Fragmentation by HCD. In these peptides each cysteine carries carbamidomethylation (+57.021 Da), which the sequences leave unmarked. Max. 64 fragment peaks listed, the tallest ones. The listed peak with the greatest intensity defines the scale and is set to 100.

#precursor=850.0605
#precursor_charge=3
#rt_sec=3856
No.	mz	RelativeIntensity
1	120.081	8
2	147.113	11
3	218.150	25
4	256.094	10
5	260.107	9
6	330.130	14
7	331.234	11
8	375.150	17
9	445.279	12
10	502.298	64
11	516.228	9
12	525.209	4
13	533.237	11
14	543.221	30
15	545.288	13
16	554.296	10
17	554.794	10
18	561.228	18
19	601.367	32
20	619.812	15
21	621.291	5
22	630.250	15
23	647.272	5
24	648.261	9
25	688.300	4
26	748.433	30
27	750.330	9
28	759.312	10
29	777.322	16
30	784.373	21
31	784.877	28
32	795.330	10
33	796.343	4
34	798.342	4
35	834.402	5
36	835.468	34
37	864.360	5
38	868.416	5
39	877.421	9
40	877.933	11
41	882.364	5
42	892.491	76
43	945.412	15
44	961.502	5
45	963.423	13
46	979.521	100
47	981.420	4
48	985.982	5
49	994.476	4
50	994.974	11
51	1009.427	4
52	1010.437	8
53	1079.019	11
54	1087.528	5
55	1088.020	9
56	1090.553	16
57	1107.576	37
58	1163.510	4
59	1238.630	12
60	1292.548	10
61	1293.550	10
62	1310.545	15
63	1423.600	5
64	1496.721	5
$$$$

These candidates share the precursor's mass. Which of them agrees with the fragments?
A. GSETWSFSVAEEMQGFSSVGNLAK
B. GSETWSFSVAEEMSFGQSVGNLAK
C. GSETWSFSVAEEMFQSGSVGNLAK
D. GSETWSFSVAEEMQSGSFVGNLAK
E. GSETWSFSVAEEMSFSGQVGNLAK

D, sequence GSETWSFSVAEEMQSGSFVGNLAK.

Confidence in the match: very high
Ion assignments: 147.11 = y1, 218.15 = y2, 331.23 = y3, 445.28 = y4, 502.30 = y5, 601.37 = y6, 748.43 = y7, 835.47 = y8, 892.49 = y9, 979.52 = y10, 1107.58 = y11, 554.30 = y11(2+), 1238.63 = y12, 619.81 = y12(2+), 1496.72 = y14, 784.37 = y15(2+), 877.42 = y17(2+), 994.48 = y19(2+), 1087.53 = y20(2+), 375.15 = b4, 561.23 = b5, 648.26 = b6, 795.33 = b7, 882.36 = b8, 981.42 = b9, 1310.55 = b12, 961.50 = y10-H2O, 1090.55 = y11-NH3, 545.29 = y11-H2O(2+), 868.42 = y17-H2O(2+), 1079.02 = y20-NH3(2+), 256.09 = b3-H2O, 543.22 = b5-H2O, 630.25 = b6-H2O, 777.32 = b7-H2O, 864.36 = b8-H2O, 963.42 = b9-H2O, 1163.51 = b11-H2O, 1292.55 = b12-H2O, 1423.60 = b13-H2O, 533.24 = a5, 260.11 = internal-MQ, 330.13 = internal-AEE, 120.08 = imm. F, 554.79 = y11(2+) M+1, 784.88 = y15(2+) M+1, 1088.02 = y20(2+) M+1, 1293.55 = b12-H2O M+1